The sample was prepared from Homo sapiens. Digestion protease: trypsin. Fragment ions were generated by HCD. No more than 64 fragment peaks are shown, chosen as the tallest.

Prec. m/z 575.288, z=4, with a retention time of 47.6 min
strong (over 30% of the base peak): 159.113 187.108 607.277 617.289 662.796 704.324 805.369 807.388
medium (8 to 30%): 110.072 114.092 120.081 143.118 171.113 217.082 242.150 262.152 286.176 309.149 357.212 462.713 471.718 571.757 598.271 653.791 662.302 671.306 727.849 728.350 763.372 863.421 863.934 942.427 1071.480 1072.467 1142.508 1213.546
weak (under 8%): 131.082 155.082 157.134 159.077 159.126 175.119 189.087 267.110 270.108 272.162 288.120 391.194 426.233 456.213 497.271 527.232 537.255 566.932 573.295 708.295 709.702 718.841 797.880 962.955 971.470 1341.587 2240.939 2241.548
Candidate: SVVASELSALQAAEHTSPEESR
Confidence in the match: 99%
Intensity explained: 84%
From protein: BEN domain-containing protein 7 (BEND7, Q8N7W2)
Neutral mass: 2297.123 Da
Peak identities:
| m/z | ion |
|---|---|
| 110.072 | immonium H |
| 131.082 | internal AS-CO |
| 143.118 | internal VA-CO |
| 159.077 | internal AS |
| 159.113 | a2 |
| 171.113 | internal VA |
| 175.119 | y1 |
| 187.108 | b2 |
| 189.087 | internal TS |
| 217.082 | internal SE |
| 242.150 | internal LQ |
| 262.152 | y2 |
| 267.110 | internal EH |
| 270.108 | internal ASE-H2O |
| 272.162 | internal LSA |
| 286.176 | b3 |
| 288.120 | internal ASE |
| 309.149 | y5^2+ |
| 357.212 | b4 |
| 391.194 | y3 |
| 426.233 | b5-H2O |
| 462.713 | y8-H2O^2+ |
| 471.718 | y8^2+ |
| 527.232 | y9-H2O^2+ |
| 571.757 | y10^2+ |
| 598.271 | y11-H2O^2+ |
| 607.277 | y11^2+ |
| 617.289 | y5 |
| 662.302 | y12-H2O^2+ |
| 662.796 | y12-NH3^2+ |
| 671.306 | y12^2+ |
| 704.324 | y6 |
| 718.841 | y13-H2O^2+ |
| 727.849 | y13^2+ |
| 728.350 | y13^2+ isotope |
| 763.372 | y14^2+ |
| 797.880 | y15-H2O^2+ |
| 805.369 | y7 |
| 863.421 | y16^2+ |
| 942.427 | y8 |
| 962.955 | y18-NH3^2+ |
| 971.470 | y18^2+ |
| 1071.480 | y9 |
| 1142.508 | y10 |
| 1213.546 | y11 |